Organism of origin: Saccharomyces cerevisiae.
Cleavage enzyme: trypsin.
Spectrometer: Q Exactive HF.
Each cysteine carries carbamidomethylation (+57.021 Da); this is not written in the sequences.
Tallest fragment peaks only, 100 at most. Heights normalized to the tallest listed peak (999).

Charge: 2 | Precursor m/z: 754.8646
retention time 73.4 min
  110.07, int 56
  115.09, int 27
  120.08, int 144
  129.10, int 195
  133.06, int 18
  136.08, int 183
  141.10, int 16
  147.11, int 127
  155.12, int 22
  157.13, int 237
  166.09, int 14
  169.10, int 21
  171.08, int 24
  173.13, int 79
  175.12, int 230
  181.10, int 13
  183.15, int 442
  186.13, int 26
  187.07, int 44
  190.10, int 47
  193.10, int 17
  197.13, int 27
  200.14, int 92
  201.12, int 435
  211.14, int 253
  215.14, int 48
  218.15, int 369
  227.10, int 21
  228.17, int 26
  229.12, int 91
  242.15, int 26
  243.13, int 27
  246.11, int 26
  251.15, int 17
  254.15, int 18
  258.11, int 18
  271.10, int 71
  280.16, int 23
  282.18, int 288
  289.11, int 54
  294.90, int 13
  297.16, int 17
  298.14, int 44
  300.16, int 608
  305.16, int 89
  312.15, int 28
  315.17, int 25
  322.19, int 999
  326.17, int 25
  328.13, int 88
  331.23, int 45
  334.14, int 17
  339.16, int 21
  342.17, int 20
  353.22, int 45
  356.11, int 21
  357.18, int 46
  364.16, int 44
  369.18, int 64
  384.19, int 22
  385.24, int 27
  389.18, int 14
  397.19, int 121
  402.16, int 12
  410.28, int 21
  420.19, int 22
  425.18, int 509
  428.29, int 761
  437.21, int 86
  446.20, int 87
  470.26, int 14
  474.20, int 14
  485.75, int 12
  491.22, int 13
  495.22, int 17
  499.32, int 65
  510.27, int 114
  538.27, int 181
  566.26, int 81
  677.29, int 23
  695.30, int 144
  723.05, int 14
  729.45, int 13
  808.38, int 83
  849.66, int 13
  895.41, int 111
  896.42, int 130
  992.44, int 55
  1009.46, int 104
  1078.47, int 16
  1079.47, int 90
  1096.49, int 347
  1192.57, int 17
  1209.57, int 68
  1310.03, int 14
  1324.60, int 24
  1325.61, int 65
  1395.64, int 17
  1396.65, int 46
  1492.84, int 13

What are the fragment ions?
y1 +R = 175.12 | y2 +F = 322.19 | y3 +D = 437.21 | y4 +E = 566.26 | y5 +E = 695.30 | y6 +L = 808.38 | y7 +S = 895.41 | y8 +N = 1009.46 | y9 +S = 1096.49 | y10 +I = 1209.57 | y11 +D = 1324.60 | y12 +A = 1395.64 | b3 +IAD = 300.16 | y2-NH3 = 305.16 | y3-NH3 = 420.19 | y5-H2O = 677.29 | y8-NH3 = 992.44 | y9-H2O = 1078.47 | y9-NH3 = 1079.47 | a2 = 157.13 | internal SNS-H2O = 271.10 | internal SNS = 289.11 | internal ISN-H2O = 297.16 | internal ISN = 315.17 | F immonium = 120.08

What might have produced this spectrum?
IADISNSLEEDFR
How sure: confident, 99%
Could also be: n/a